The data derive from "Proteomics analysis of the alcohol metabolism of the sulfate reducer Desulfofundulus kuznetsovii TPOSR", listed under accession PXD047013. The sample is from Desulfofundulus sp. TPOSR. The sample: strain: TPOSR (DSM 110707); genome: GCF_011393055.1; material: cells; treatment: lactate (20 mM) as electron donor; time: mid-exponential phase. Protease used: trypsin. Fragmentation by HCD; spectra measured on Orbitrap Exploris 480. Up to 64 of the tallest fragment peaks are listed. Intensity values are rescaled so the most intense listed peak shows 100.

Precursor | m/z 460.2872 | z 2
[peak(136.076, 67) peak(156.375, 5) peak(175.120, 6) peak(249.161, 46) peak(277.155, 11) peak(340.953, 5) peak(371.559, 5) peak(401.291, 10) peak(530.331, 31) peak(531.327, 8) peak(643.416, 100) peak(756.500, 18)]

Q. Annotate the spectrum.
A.
immonium Y	136.076
y1	175.120
a2	249.161
b2	277.155
y3	401.291
y4	530.331
y5	643.416
y6	756.500

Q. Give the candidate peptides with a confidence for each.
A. YLLEIIR (prob. 95%)

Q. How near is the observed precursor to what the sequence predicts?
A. The deviation from the calculated m/z of 460.2842 is +6.5 ppm.

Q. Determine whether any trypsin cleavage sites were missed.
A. Zero missed sites.